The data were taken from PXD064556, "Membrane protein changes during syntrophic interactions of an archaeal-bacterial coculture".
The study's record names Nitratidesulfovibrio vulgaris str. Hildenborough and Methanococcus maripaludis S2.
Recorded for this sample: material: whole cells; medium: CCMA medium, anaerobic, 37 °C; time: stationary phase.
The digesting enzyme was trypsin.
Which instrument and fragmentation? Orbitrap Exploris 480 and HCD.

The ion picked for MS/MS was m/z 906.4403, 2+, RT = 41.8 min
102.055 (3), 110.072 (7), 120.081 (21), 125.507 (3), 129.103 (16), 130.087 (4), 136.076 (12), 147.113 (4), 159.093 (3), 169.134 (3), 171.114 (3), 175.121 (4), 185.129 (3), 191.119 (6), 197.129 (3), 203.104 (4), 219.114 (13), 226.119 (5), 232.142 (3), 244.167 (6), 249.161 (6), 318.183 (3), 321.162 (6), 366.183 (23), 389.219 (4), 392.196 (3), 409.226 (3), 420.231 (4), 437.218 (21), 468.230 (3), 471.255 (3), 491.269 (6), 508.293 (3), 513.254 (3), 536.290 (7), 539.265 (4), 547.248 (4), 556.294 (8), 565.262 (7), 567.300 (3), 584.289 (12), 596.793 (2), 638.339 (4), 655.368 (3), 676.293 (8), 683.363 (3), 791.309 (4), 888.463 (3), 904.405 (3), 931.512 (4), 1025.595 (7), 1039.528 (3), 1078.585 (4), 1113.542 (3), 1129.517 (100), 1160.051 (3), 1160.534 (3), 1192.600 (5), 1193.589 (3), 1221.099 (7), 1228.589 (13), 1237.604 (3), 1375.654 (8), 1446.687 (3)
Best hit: AFFAFVPQLDEGEEGR [0.99]
Mods: none | Calculated monoisotopic mass: 1810.8526 Da | Backbone bonds with an ion: 10 of 15 | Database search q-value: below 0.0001 | Protein: Leucine-binding protein domain-containing protein (DVU_0810, Q72DW9) | Protein positions: 396-411
Fragment assignments: y1 = 175.121 | y2 = 232.142 | y5 = 547.248 | y6 = 676.293 | y8 = 904.405 | y10 = 1129.517 | y10^2 = 565.262 | y11 = 1228.589 | y12 = 1375.654 | y13 = 1446.687 | b2 = 219.114 | b3 = 366.183 | b4 = 437.218 | b5 = 584.289 | b6 = 683.363 | a2 = 191.119 | a4 = 409.226 | a5 = 556.294 | internal VP-CO = 169.134 | internal VP = 197.129 | internal PQ = 226.119 | internal AFV = 318.183 | internal FFAF = 513.254 | Imm-E = 102.055 | Imm-F = 120.081